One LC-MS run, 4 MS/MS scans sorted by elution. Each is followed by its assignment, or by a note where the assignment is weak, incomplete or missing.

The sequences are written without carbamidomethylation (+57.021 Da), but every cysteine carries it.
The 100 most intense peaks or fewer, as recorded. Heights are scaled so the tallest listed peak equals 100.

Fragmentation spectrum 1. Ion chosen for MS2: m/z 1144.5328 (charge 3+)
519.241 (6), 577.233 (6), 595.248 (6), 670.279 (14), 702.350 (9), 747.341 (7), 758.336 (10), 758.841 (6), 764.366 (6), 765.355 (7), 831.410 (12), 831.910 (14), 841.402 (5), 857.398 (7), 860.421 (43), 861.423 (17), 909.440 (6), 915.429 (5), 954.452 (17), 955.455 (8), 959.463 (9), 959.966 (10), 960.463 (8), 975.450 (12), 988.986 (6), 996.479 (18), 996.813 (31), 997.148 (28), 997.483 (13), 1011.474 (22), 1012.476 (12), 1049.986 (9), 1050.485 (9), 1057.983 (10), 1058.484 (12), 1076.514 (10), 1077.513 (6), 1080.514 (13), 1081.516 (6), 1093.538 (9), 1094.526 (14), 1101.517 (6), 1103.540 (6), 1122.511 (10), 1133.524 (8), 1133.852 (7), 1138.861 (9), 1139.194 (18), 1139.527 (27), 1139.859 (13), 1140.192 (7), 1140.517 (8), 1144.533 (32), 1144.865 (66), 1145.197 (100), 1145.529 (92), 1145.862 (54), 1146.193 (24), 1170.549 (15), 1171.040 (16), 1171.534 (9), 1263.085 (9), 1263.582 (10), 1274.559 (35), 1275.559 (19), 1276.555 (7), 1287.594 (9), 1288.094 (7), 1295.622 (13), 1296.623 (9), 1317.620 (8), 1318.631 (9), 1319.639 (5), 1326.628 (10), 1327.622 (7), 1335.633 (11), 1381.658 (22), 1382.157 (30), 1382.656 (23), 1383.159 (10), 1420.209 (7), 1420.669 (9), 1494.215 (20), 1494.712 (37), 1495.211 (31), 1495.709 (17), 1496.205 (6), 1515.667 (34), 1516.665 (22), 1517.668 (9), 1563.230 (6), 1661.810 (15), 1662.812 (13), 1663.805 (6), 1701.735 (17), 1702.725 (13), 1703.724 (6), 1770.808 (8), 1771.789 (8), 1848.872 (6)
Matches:
1. GNSGEPGAP(+15.99)GSKGDTGAKGEP(+15.99)GPVGVQGPP(+15.99)GPAGEEGK (0.30)
Peak assignments: y5 519.24, y9 857.40, y10 954.45, y11 1011.47, y14 1295.62, y18 1661.81, y18^2 831.41, y30^2 1381.66, y33^2 1494.22, b8 670.28, b20 1770.81, y12-NH3 1122.51, y20-H2O^2 915.43, y24-NH3^2 1094.53, b30-H2O^2 1335.63, parent^3 1144.53, y18^2 M+1 831.91, y10 M+1 955.46, y11 M+1 1012.48, parent^3 M+1 1144.87, parent^3 M+2 1145.20, parent^3 M+3 1145.53, y14 M+1 1296.62, y30^2 M+1 1382.16, y30^2 M+2 1382.66, y30^2 M+3 1383.16, y33^2 M+1 1494.71, y33^2 M+2 1495.21, y33^2 M+3 1495.71, y18 M+1 1662.81, y18 M+2 1663.81

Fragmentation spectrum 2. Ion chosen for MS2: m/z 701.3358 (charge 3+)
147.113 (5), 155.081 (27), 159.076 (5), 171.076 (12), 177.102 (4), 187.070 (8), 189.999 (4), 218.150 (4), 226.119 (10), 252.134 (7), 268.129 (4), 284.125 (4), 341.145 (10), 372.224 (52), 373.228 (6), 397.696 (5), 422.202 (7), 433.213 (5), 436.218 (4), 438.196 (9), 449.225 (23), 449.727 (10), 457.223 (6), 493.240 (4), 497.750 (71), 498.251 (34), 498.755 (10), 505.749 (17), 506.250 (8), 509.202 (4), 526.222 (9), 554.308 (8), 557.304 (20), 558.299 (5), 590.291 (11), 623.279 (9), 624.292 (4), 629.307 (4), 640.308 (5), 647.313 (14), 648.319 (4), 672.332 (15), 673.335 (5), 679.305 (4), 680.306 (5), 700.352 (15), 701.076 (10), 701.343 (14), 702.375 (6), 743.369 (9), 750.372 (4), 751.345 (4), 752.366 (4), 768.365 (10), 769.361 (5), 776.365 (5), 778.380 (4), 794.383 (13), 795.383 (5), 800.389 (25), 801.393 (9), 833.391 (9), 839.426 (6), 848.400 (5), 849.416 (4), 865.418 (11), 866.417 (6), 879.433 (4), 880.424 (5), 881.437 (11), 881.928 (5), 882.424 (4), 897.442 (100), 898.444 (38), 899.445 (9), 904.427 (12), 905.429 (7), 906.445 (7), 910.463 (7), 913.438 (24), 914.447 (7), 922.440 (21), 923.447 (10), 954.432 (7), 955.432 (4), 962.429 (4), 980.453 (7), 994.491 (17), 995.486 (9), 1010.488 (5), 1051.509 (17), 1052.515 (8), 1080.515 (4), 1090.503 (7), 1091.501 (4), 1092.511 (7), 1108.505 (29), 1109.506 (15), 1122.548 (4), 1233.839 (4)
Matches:
1. GEPGPP(+15.99)GPAGFAGPPGADGQPGAK (0.65)
2. GEPGPPGP(+15.99)AGFAGPPGADGQPGAK (0.05)
The site of the modification is ambiguous.
Peak assignments (first sequence): y1 147.11, y2 218.15, y4 372.22, y6 557.30, y7 672.33, y8 743.37, y9 800.39, y10 897.44, y10^2 449.23, y11 994.49, y11^2 497.75, y12 1051.51, y13 1122.55, y20^2 881.44, b2 187.07, b3 284.13, b4 341.15, b5 438.20, b9 776.37, b10 833.39, b11 980.45, b13 1108.51, y10-H2O 879.43, y10-NH3 880.42, b11-H2O 962.43, b13-H2O 1090.50, a2 159.08, a13 1080.52, PG internal 155.08, P(+15.99)G internal 171.08, QP internal 226.12, PGP internal 252.13, GPP(+15.99) internal 268.13, PGPP(+15.99)G internal 422.20, PP(+15.99)GPA internal 436.22, PP(+15.99)GPAG internal 493.24, PGADGQ internal 526.22, y4 M+1 373.23, y10^2 M+1 449.73, y11^2 M+1 498.25, y11^2 M+2 498.76, y7 M+1 673.34, y9 M+1 801.39, y10 M+1 898.44, y10 M+2 899.45, y11 M+1 995.49, y12 M+1 1052.52, b13-H2O M+1 1091.50, b13 M+1 1109.51

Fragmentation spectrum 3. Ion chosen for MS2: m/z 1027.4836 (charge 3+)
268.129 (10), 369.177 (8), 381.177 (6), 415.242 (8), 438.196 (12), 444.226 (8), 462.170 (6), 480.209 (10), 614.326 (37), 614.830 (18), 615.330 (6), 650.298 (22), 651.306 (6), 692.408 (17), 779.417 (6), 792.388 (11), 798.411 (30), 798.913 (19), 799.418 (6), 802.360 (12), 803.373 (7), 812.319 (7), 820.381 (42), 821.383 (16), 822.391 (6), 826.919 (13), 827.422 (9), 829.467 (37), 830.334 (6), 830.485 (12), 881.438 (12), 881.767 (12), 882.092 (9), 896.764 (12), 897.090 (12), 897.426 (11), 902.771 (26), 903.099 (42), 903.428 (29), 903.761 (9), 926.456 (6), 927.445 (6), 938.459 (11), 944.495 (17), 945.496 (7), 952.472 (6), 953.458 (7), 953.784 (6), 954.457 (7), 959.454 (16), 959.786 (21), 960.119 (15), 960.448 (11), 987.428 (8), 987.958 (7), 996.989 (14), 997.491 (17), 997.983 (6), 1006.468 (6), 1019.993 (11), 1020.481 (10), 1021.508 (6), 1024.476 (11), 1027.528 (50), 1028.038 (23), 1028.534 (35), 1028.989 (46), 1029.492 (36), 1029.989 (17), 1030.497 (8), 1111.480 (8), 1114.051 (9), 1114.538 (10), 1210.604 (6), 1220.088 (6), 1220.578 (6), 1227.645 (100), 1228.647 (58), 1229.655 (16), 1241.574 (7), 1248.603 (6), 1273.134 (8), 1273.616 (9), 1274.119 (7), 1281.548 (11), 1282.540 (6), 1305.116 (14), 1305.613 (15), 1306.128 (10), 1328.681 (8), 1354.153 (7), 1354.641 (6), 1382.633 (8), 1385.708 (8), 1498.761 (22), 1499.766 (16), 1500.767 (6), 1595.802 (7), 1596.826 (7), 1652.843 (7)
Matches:
1. GFP(+15.99)GPP(+15.99)GPDGLP(+15.99)GSM(+15.99)GPP(+15.99)GTPSVDHGFLVTR (0.65)
Peak assignments: y6 692.41, y7 829.47, y7^2 415.24, y8 944.50, y11 1227.65, y11^2 614.33, y12 1328.68, y13 1385.71, y14 1498.76, y15 1595.80, y15^2 798.41, y16 1652.84, y16^2 826.92, y22^2 1114.05, y24^2 1220.09, y25^2 1248.60, y26^2 1305.12, y29^3 959.45, b11 1024.48, y11-NH3 1210.60, y20-H2O^2 1019.99, y20-NH3^2 1020.48, b11-H2O 1006.47, P(+15.99)GP internal 268.13, PP(+15.99)GT internal 369.18, P(+15.99)GPP(+15.99) internal 381.18, P(+15.99)GPP(+15.99)G internal 438.20, PP(+15.99)GPD internal 480.21, y11^2 M+1 614.83, y11^2 M+2 615.33, y15^2 M+1 798.91, y15^2 M+2 799.42, y16^2 M+1 827.42, y8 M+1 945.50, y29^3 M+1 959.79, y29^3 M+2 960.12, y29^3 M+3 960.45, y11 M+1 1228.65, y11 M+2 1229.66, y26^2 M+1 1305.61, y14 M+1 1499.77, y14 M+2 1500.77

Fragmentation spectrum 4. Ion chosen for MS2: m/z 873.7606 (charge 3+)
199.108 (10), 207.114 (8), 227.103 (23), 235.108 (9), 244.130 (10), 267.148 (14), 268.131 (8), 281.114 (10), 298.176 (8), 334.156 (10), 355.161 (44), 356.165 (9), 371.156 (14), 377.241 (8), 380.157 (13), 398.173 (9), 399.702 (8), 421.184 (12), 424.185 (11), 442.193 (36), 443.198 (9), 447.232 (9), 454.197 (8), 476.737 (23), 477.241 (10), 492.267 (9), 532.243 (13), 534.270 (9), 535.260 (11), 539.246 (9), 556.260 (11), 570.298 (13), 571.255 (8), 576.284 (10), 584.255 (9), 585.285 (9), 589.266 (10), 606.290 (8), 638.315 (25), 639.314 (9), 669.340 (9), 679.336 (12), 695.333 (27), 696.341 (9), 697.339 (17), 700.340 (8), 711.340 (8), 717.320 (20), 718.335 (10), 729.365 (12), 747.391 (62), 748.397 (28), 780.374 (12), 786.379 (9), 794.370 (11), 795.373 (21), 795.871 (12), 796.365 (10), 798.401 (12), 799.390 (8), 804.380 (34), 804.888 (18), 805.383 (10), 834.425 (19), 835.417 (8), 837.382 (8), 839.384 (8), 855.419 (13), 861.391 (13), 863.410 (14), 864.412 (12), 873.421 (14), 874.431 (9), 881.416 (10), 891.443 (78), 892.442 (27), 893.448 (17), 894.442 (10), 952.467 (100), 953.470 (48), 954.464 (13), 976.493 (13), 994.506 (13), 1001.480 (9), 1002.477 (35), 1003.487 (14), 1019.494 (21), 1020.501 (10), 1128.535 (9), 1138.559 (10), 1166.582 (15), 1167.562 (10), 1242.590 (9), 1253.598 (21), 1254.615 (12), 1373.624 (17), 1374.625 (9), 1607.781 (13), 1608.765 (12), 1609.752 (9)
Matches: unidentified

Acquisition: The analysed material came from Homo sapiens. Sample details: material: dermis (de-epithelialized skin); extract: 4 M guanidine hydrochloride (integral ECM fraction). Digestion was done with trypsin. The mass spectrometer was Q Exactive.